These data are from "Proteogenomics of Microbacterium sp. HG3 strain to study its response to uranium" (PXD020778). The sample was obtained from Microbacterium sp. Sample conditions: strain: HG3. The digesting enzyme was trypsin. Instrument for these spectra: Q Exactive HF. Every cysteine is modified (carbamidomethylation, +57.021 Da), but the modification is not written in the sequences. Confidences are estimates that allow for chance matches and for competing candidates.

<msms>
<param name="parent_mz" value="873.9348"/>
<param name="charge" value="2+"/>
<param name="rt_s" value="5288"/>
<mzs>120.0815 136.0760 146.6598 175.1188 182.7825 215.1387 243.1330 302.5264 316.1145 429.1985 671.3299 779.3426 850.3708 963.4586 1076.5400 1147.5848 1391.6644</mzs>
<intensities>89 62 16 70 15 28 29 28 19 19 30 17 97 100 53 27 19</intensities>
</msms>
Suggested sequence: EIIDEAIIASDEMAAR
Estimated confidence: 99%
Formula: C73H123N19O28S
Monoisotopic mass: 1745.8506 Da
Bond coverage: 8 of 15
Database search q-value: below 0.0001
Precursor neutral mass: 1745.855 Da
Order taken from the database: E1-I2, D4-E5, S10-A15
Interpreted peaks: y1 175.1188, y7 779.3426, y8 850.3708, y9 963.4586, y10 1076.5400, y11 1147.5848, y13 1391.6644, b2 243.1330, b6 671.3299, a2 215.1387, DEA internal 316.1145, IDEA internal 429.1985